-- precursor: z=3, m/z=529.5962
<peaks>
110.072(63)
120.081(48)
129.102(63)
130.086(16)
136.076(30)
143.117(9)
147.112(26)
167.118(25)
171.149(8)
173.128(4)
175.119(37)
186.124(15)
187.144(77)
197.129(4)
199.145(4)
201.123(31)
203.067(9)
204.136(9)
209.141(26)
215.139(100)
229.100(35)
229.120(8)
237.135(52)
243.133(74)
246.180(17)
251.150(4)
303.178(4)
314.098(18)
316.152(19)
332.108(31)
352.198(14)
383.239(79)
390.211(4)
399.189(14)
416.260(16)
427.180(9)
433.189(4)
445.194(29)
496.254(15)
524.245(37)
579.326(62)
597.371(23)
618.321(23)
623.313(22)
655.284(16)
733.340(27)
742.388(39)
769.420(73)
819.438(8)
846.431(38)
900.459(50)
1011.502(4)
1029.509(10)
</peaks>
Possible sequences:
- IESDLEMGDTIHVK, 0.99
Calculated monoisotopic mass: 1585.7658 Da; Precursor error: +0.6 ppm; Explained intensity: 48%; Source protein: ALA-interacting subunit 3 (ALIS3, Q9SLK2); Residues: 261-274; Protein's organism: Arabidopsis thaliana; Measured neutral mass: 1585.767 Da; Residues whose order the peaks leave open: I1-E2, S3-D4, G8-D9, T10-I11
Marked peaks: 110.072: immonium H; 129.102: y1-H2O; 130.086: y1-NH3; 147.112: y1; 215.139: a2; 243.133: b2; 246.180: y2; 314.098: ESD-H2O internal; 316.152: SDL internal; 332.108: ESD internal; 352.198: TIH internal; 383.239: y3; 427.180: b4-H2O; 445.194: b4; 597.371: y5; 769.420: y7; 900.459: y8; 1011.502: y9-H2O; 1029.509: y9

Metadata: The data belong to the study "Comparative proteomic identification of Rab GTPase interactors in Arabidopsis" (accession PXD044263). The sample derives from Arabidopsis thaliana. Recorded for this sample: strain: Col-0; material: roots; treatment: naphthyl acetic acid; dose: 5 µM; time: 3 days after treatment (17 days growth); medium: 0.3x Murashige and Skoog, 1% sucrose, liquid; extract: anti-GFP co-immunoprecipitation of crosslinked microsomes. Digested with trypsin. The mass spectrometer was Q Exactive.